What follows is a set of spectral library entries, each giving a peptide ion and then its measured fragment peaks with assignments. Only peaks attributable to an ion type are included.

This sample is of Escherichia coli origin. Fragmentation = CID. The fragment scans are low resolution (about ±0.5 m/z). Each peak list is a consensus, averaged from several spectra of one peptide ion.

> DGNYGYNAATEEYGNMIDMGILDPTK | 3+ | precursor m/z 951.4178
345.20 | 10 "y3"
460.20 | 28 "y4"
461.10 | 2 "y4 iso1"
573.30 | 5 "y5"
686.50 | 3 "y6"
743.40 | 6 "y7"
784.30 | 1 "b7"
849.00 | 3 "y15++"
875.90 | 19 "b16++"
913.40 | 3 "y16++"
932.50 | 10 "b17++"
981.00 | 3 "b18-H2O++"
989.40 | 10 "y9"
990.40 | 8 "y9 iso1"
1046.40 | 2 "b19-H2O++"
1055.40 | 6 "b19++"
1084.10 | 9 "b20++"
1102.70 | 4 "y10"
1103.50 | 2 "y10 iso1"
1140.60 | 28 "b21++"
1188.10 | 7 "b22-H2O++"
1197.20 | 100 "b22++"
1254.60 | 12 "b23++"
1285.40 | 4 "b12"
1286.60 | 2 "b12 iso1"
1448.40 | 2 "b13"
1863.70 | 3 "b17"
1864.80 | 3 "b17 iso1"
Match confidence: 99%

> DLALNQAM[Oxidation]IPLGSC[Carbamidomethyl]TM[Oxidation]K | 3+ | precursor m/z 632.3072
299.90 | 11 "b3"
455.40 | 100 "y8++"
511.80 | 12 "y9++"
542.00 | 21 "b10++"
598.90 | 9 "b11++"
611.70 | 22 "y11-H2O++"
620.70 | 14 "y11++"
699.10 | 30 "y6"
742.20 | 36 "y13++ or b14-H2O++"
834.00 | 22 "y15++"
873.10 | 30 "b8"
874.20 | 9 "b8 iso1"
909.30 | 49 "y8"
910.20 | 21 "y8 iso1"
Match confidence: 99%